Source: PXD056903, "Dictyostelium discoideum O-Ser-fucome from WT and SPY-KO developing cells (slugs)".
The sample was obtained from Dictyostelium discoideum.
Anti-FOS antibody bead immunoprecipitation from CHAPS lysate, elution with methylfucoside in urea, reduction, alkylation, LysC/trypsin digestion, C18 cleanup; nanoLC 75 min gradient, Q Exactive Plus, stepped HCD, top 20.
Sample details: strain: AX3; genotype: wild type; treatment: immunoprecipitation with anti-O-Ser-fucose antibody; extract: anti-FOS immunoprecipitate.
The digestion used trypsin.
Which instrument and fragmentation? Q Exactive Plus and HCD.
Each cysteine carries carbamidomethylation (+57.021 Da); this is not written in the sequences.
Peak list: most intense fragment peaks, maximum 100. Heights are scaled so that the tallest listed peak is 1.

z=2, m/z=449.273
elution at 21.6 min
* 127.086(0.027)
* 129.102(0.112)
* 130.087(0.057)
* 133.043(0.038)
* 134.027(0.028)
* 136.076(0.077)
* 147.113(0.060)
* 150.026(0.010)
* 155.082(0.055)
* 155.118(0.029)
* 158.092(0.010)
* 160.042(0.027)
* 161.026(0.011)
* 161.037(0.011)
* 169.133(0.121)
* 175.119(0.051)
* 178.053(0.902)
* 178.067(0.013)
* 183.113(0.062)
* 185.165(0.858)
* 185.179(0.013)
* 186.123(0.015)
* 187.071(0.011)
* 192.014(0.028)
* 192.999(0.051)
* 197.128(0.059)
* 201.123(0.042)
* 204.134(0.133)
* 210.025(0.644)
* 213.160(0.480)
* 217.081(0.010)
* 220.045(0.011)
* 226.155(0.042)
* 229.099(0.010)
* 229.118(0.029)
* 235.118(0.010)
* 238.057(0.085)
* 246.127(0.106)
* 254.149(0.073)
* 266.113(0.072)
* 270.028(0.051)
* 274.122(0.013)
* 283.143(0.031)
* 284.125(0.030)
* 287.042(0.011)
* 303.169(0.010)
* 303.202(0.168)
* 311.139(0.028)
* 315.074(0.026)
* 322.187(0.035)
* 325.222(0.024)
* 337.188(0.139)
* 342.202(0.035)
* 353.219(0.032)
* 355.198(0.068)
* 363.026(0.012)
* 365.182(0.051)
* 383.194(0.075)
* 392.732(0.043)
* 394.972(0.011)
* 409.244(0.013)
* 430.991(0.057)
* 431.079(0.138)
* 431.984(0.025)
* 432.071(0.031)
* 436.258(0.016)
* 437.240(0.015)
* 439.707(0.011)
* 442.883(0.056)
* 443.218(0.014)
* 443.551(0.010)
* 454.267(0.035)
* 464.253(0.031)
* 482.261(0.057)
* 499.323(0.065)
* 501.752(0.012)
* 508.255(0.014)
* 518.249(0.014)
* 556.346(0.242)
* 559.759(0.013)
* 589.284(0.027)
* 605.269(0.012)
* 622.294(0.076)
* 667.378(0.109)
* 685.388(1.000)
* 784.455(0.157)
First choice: IVEGPVVGK
Posterior probability: 99%
Modified residues: none; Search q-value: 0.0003; Neutral mass: 896.531 Da
Peak labels: 685.388 (y7); 185.165 (a2); 213.160 (b2); 556.346 (y6); 303.202 (y3); 784.455 (y8); 204.134 (y2); 169.133 (internal PV-CO); 129.102 (y1-H2O); 667.378 (y7-H2O); 383.194 (internal VEGP); 254.149 (internal GPV); 266.113 (internal EGP-H2O); 499.323 (y5); 147.113 (y1); 197.128 (internal PV); 130.087 (y1-NH3); 155.082 (internal GP); 392.732 (y8^2); 201.123 (internal VE-CO); 342.202 (b3); 353.219 (internal GPVV); 284.125 (internal EGP); 229.118 (internal VE); 127.086 (internal GP-CO); 186.123 (y2-H2O); 187.071 (internal EG)